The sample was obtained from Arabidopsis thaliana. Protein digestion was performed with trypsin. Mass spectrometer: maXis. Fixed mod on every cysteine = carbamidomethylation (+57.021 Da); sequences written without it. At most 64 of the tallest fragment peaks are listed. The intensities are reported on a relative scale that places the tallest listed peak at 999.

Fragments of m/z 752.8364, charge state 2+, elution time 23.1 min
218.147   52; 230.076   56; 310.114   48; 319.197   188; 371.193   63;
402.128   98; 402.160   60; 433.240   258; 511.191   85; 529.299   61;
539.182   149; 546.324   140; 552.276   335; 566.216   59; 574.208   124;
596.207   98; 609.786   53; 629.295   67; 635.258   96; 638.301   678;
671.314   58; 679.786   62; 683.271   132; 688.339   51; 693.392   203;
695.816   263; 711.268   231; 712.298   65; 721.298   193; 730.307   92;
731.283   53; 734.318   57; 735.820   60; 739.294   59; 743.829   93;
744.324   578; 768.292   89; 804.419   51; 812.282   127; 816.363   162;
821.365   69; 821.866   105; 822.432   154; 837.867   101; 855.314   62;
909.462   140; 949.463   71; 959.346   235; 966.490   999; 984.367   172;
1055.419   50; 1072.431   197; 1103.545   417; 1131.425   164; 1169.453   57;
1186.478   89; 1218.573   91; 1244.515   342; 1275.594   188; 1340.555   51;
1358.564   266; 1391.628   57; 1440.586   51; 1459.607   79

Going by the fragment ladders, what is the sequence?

A neutral mass of 1503.658 Da follows from the precursor at m/z 752.8364 with charge 2+.

y ladder from the C-terminus, baseline water + proton = 19.018:
y2 218.147: +199.129 = a mass that would fit A + K
y3 319.197: +101.050 = T
y4 433.240: +114.043 = N
y5 546.324: +113.084 = L/I
y6 693.392: +147.068 = F
y7 822.432: +129.040 = E
y8 909.462: +87.030 = S
y9 966.490: +57.028 = G
y10 1103.545: +137.055 = H
y11 1218.573: +115.028 = D
y12 1275.594: +57.021 = G
Final y -> MH+: 229.07 = a mass that would fit D + N

b series from the N-terminal end, starting value H+ (1.007):
b2 230.076: +229.069 = a mass that would fit D + N
b4 402.128: +172.052 = a mass that would fit D + G
b5 539.182: +137.054 = H
b6 596.207: +57.025 = G
b8 812.282: +216.075 = a mass that would fit D + T, or E + S
b9 959.346: +147.064 = F
b10 1072.431: +113.085 = L/I
b11 1186.478: +114.047 = N
b13 1358.564: +172.086 = a mass that would fit A + T
Last b -> MH+ - H2O (whole peptide): 128.09 = K

Given the precursor mass, the b ion at 1358.564 and the y ion at 218.147 break bonds that are 71.04 apart: A

That gives [229.069]GDHGSEFLNTAK; these steps do not settle the rest. I and L are not distinguished.

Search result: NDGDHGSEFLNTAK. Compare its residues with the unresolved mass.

The gap of 229.069 is ND, calculated 229.070.
The whole peptide comes to 1503.659 Da, against 1503.658 measured.

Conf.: 0.99
Fragment assignments: y2 218.147, b2 230.076, int(GDH) 310.114, y3 319.197, b4 402.128, y4 433.240, a5 511.191, y5-NH3 529.299, b5 539.182, y5 546.324, y10²⁺ 552.276, b6 596.207, y11²⁺ 609.786, y12-H2O²⁺ 629.295, b12-H2O²⁺ 635.258, y12²⁺ 638.301, b13²⁺ 679.786, y6 693.392, y13²⁺ 695.816, prec-H2O²⁺ 743.829, prec-NH3²⁺ 744.324, y7-H2O 804.419, b8 812.282, y7 822.432, y8 909.462, y9-NH3 949.463, b9 959.346, y9 966.490, b10-NH3 1055.419, b10 1072.431, y10 1103.545, b11-NH3 1169.453, b11 1186.478, y11 1218.573, y12 1275.594, b13-H2O 1340.555, b13 1358.564